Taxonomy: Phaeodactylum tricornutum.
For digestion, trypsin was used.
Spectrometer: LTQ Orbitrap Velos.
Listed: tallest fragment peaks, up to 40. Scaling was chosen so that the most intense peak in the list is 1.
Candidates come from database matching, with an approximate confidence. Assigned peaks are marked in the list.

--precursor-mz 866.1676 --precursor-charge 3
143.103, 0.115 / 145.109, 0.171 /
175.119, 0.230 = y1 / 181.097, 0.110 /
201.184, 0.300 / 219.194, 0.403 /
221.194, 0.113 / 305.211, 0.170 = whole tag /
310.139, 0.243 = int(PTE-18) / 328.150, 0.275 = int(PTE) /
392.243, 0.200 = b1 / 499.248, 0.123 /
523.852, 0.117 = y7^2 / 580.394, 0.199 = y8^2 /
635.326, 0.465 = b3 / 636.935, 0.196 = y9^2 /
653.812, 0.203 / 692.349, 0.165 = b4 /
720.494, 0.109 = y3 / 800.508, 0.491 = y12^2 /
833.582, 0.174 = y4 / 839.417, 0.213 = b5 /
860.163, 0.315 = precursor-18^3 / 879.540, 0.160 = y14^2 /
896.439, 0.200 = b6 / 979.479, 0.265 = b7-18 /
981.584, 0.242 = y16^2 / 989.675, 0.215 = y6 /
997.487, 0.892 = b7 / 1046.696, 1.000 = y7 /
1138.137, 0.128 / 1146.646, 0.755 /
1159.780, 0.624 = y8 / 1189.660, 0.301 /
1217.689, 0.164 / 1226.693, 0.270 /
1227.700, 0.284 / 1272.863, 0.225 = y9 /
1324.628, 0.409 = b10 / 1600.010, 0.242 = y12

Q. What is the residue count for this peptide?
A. Its length is 19 residues.

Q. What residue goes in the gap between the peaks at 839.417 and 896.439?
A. Peak-to-peak difference 57.022; matches glycine (G), residue mass 57.021.

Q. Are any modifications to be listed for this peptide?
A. Yes, modified as follows: an iTRAQ 8-plex tag on the N-terminus and an iTRAQ 8-plex tag on K18.

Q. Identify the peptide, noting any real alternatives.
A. [iTRAQ8plex]-SQDGFGTPTEILGGVLLK[iTRAQ8plex]R - 99%